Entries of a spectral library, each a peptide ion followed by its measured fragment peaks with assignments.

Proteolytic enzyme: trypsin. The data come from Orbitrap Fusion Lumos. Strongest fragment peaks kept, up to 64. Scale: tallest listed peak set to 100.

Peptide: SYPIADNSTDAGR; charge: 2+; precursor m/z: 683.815
129.102: 1.0
136.075: 3.8 imm Y
143.118: 6.0
171.112: 2.9
175.118: 4.9 y1
178.086: 3.0
183.149: 60.5 internal PI-CO
211.143: 24.9 internal PI
216.097: 4.3
223.107: 42.1 a2
225.042: 1.0
239.094: 2.9
251.102: 8.9 b2
258.144: 1.5
282.180: 11.3 internal PIA
303.177: 19.8 y3
322.187: 2.6
348.154: 5.3 b3
355.069: 3.3
359.027: 5.4
397.207: 7.2 internal PIAD
418.203: 2.6 y4
429.088: 4.3
432.660: 4.4
451.229: 2.5
489.681: 5.0
519.251: 4.8 y5
532.227: 4.0
550.254: 2.1 y11-NH3++
558.766: 37.3 y11++
579.285: 2.5
596.750: 1.9
602.231: 2.9
606.282: 9.6 y6
610.745: 8.4
619.750: 6.2
666.777: 1.9
674.794: 3.5
675.287: 5.9
703.299: 2.4 y7-NH3
720.325: 26.8 y7
726.323: 2.8
790.383: 2.6
814.351: 1.0
817.341: 1.0 y8-H2O
818.328: 2.2 y8-NH3
835.351: 30.3 y8
854.381: 3.8
888.380: 2.1 y9-H2O
889.363: 4.1 y9-NH3
906.388: 100.0 y9
919.422: 6.0
983.422: 6.1
1019.472: 23.7 y10
1099.507: 1.8 y11-NH3
1111.488: 1.7
1116.524: 35.3 y11
1134.515: 4.1
1198.514: 2.8
Estimated confidence: confident

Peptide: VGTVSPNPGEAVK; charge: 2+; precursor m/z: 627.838
129.102: 4.2 a2
130.086: 3.3 y1-NH3
147.113: 8.8 y1
155.118: 7.1
157.097: 11.2 b2
159.076: 4.0 internal GT
173.128: 15.7 internal TV-CO
183.112: 3.0 internal TV-H2O
185.092: 3.0 internal SP
187.107: 7.4 internal VS
201.123: 6.2 internal TV
212.103: 7.5 internal PN
212.139: 9.8
213.123: 4.9
214.118: 4.6
230.149: 4.8 a3
240.133: 39.8 b3-H2O
246.180: 3.2 y2
258.144: 30.7 b3
270.144: 2.9 internal TVS-H2O
282.144: 2.9 internal EAV-H2O
284.124: 5.2 internal PGE
288.154: 2.9 internal TVS
292.129: 2.3
300.154: 3.6 internal EAV
309.155: 8.4 internal PNP
311.207: 27.4
317.217: 6.8 y3
327.165: 16.3
329.217: 6.5
339.202: 11.6 b4-H2O
345.176: 7.0 internal GTVS
355.161: 10.1 internal PGEA
381.212: 2.4
398.238: 5.1
406.218: 13.0 y8++
408.223: 6.2
426.233: 12.6 b5-H2O
444.244: 3.4 b5
449.734: 6.1 y9++
454.229: 8.4 internal PGEAV
495.218: 5.7 internal PNPGE
503.282: 2.9 y5
540.788: 7.3 y11-H2O++
549.230: 2.5
566.255: 8.4 internal PNPGEA
569.296: 3.6 y12-H2O++
582.252: 3.7
582.323: 2.9 y6-H2O
600.333: 68.3 y6
618.834: 2.3 precursor-H2O++
637.329: 3.3 b7-H2O
653.287: 5.3
665.323: 8.4
697.351: 2.7 y7-NH3
714.376: 14.2 y7
734.345: 2.6
752.356: 8.0
811.428: 92.6 y8
880.451: 5.2 y9-H2O
898.460: 100.0 y9
997.527: 19.2 y10
1098.574: 3.3 y11
1155.599: 10.9 y12
Estimated confidence: confident

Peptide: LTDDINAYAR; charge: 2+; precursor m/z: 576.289
129.102: 1.1
136.075: 2.4 imm Y
142.122: 5.4
147.112: 2.3
149.044: 3.8
152.107: 3.3
167.055: 8.6
169.133: 2.8
175.118: 6.0 y1
187.144: 16.3 a2
189.086: 1.8
197.128: 2.6 b2-H2O
199.180: 16.4
201.122: 1.9
215.139: 11.7 b2
217.081: 2.6
221.084: 8.6
225.042: 2.5
227.175: 6.0
230.113: 2.0
239.094: 25.5
246.155: 2.6 y2
268.978: 1.1
281.050: 3.0
285.009: 18.9
299.061: 24.5
303.019: 4.0
312.155: 2.4 b3-H2O
332.108: 6.6 internal TDD
344.975: 4.0
355.069: 100.0
373.079: 9.6
400.983: 2.1
409.218: 3.9 y3
415.036: 7.9
418.994: 13.0
445.190: 5.0 b4
461.235: 3.2
480.255: 6.9 y4
529.223: 1.1
594.297: 19.8 y5
608.302: 7.2
707.380: 15.8 y6
723.328: 4.6
822.408: 13.7 y7
824.369: 3.1
836.427: 1.8
920.409: 1.8 y8-NH3
925.423: 12.4
937.434: 38.7 y8
1020.469: 2.2 y9-H2O
1038.482: 19.9 y9
1048.463: 3.6
1052.507: 1.7
Estimated confidence: confident